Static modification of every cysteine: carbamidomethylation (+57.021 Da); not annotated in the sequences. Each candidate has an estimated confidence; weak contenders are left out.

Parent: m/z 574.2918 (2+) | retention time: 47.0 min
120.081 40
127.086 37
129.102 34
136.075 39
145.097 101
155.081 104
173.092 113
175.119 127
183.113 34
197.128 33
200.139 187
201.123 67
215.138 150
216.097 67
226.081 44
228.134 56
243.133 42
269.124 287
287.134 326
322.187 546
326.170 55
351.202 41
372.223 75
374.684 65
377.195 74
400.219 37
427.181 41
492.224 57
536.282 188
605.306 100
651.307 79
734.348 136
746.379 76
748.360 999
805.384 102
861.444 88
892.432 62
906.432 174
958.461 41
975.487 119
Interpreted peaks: 748.36: y6; 322.19: y2; 287.13: b3; 269.12: b3-18; 536.28: y4; 200.14: int. NL-28; 175.12: y1; 975.49: y8; 173.09: b2; 155.08: b2-18; 145.10: a2; 861.44: y7; 651.31: y5; 372.22: a4; 216.10: int. TN; 374.68: y6(2+); 228.13: int. NL; 326.17: int. LPD; 958.46: y8-17; 427.18: int. PDVD; 120.08: immonium F; 400.22: b4
Shortlist: {"ATNLPDVDFR": "secure"}
Calculated mass: 1146.5669 Da
Intensity explained: 74%
Cleavages seen: 7 of 9
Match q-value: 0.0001
Protein match: Myoferlin-like isoform X1 (LOC116291256, A0A6P8HCV5)
Residues: 9-18
Observed mass: 1146.569 Da
Residues the ladder does not order: A1-T2, V7-D8

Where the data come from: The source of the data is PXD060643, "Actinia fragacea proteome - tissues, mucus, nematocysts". Organism: Actinia fragacea. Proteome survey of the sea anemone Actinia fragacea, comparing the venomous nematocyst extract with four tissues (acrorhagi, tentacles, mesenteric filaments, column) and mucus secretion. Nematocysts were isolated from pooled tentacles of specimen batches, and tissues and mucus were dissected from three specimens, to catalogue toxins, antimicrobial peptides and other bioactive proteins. Conditions of this sample: material: nematocysts; extract: SDT buffer protein extract, trypsin digest. Protein digestion was performed with trypsin. The data come from Q Exactive HF.